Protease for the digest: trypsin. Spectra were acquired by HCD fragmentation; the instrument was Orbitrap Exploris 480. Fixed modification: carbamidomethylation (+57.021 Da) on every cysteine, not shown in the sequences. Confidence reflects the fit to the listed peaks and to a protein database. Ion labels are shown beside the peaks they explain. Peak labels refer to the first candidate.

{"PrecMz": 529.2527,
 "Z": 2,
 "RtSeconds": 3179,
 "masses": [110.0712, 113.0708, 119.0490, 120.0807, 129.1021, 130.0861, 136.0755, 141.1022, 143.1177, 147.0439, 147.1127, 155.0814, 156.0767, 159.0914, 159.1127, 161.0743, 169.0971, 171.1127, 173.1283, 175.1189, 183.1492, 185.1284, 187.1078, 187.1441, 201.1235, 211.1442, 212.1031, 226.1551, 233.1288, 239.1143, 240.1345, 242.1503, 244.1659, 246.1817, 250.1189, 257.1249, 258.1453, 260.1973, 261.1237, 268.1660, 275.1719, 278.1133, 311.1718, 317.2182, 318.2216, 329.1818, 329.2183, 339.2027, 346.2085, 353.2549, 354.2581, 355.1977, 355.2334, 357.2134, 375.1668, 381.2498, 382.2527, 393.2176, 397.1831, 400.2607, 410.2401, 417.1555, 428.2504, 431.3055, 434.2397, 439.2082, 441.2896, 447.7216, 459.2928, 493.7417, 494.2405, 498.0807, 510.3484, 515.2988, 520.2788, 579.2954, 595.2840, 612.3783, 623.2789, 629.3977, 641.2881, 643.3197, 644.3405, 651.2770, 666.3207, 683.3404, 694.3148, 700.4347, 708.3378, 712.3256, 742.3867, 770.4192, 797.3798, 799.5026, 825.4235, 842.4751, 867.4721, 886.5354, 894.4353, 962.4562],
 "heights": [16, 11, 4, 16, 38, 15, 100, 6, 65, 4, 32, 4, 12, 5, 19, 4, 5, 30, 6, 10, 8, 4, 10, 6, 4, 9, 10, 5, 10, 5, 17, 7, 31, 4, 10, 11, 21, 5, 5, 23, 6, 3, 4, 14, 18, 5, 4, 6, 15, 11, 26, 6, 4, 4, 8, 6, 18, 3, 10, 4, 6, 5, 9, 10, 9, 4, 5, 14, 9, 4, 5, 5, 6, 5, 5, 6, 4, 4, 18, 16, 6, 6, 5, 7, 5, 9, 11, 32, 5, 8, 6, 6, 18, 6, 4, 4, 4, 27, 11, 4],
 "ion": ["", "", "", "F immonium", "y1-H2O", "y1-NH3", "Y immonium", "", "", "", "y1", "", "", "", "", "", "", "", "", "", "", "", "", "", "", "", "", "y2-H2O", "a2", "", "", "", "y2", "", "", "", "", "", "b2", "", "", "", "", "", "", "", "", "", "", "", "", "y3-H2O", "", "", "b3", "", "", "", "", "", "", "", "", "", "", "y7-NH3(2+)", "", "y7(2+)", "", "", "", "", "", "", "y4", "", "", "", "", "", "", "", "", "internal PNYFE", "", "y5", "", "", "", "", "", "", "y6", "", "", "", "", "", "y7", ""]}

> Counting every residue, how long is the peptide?
8 residues long.

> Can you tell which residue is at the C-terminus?
Lysine (K)

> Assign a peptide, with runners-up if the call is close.
YPNYFEPK
Match probability: 99%
Other candidates: none in contention
Another precursor seems to contribute: AVSVAVAIAQK, 2+, precursor 528.82. Ions: 171.1127: b2; 258.1453: b3; 275.1719: y2; 346.2085: y3; 357.2134: b4; 428.2504: b5; 459.2928: y4; 629.3977: y6; 700.4347: y7; 799.5026: y8; 886.5354: y9